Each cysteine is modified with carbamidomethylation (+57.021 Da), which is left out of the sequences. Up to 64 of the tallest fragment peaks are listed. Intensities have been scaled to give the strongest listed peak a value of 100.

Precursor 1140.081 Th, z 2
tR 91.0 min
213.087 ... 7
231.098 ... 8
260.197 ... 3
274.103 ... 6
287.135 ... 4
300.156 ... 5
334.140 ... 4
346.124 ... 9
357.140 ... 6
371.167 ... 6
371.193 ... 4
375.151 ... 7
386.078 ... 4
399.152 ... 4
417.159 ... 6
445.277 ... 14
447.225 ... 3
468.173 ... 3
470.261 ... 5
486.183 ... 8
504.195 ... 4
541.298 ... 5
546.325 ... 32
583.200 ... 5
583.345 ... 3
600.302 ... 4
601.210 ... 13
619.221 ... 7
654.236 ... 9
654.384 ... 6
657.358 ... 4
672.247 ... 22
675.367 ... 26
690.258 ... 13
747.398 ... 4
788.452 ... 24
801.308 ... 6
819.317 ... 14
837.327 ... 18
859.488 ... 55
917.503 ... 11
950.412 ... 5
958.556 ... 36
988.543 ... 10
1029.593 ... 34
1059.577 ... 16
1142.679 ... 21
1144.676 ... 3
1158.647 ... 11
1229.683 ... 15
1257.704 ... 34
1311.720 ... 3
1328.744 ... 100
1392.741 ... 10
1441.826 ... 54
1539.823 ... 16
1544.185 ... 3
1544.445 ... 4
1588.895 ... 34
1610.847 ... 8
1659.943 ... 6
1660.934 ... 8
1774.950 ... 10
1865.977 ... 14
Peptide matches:
  SGETEDAFIADLAVALETGQIK with an M+1 precursor (confidence 90%)
Modifications: none; Calculated mass: 2277.1376 Da; Intensity explained: 78%; Measured neutral mass: 2278.147 Da (M+1 peak)
Ions assigned:
213.087 ... 7 = internal-ET-H2O
231.098 ... 8 = internal-ET
260.197 ... 3 = y2
274.103 ... 6 = b3
287.135 ... 4 = internal-TGQ
300.156 ... 5 = internal-IAD
334.140 ... 4 = internal-DAF
346.124 ... 9 = internal-TED
357.140 ... 6 = b4-H2O
371.167 ... 6 = ?
371.193 ... 4 = internal-ADLA
375.151 ... 7 = b4
386.078 ... 4 = ?
399.152 ... 4 = ?
417.159 ... 6 = internal-GETE
445.277 ... 14 = y4
447.225 ... 3 = internal-DAFI
468.173 ... 3 = ?
470.261 ... 5 = ?
486.183 ... 8 = b5-H2O
504.195 ... 4 = b5
541.298 ... 5 = ?
546.325 ... 32 = y5
583.200 ... 5 = ?
583.345 ... 3 = ?
600.302 ... 4 = ?
601.210 ... 13 = b6-H2O
619.221 ... 7 = b6
654.236 ... 9 = ?
654.384 ... 6 = ?
657.358 ... 4 = y6-H2O
672.247 ... 22 = b7-H2O
675.367 ... 26 = y6
690.258 ... 13 = b7
747.398 ... 4 = ?
788.452 ... 24 = y7
801.308 ... 6 = ?
819.317 ... 14 = b8-H2O
837.327 ... 18 = b8
859.488 ... 55 = y8
917.503 ... 11 = ?
950.412 ... 5 = b9
958.556 ... 36 = y9
988.543 ... 10 = ?
1029.593 ... 34 = y10
1059.577 ... 16 = ?
1142.679 ... 21 = y11
1144.676 ... 3 = ?
1158.647 ... 11 = ?
1229.683 ... 15 = ?
1257.704 ... 34 = y12
1311.720 ... 3 = y13-NH3
1328.744 ... 100 = y13
1392.741 ... 10 = ?
1441.826 ... 54 = y14
1539.823 ... 16 = ?
1544.185 ... 3 = ?
1544.445 ... 4 = ?
1588.895 ... 34 = y15
1610.847 ... 8 = ?
1659.943 ... 6 = y16
1660.934 ... 8 = y16 isotope
1774.950 ... 10 = y17
1865.977 ... 14 = ?

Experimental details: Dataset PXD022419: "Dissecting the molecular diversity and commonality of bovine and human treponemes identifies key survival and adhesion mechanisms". The sample: organism: Treponema phagedenis; material: cell pellet. The proteins underwent trypsin digestion. Data were collected on Q Exactive.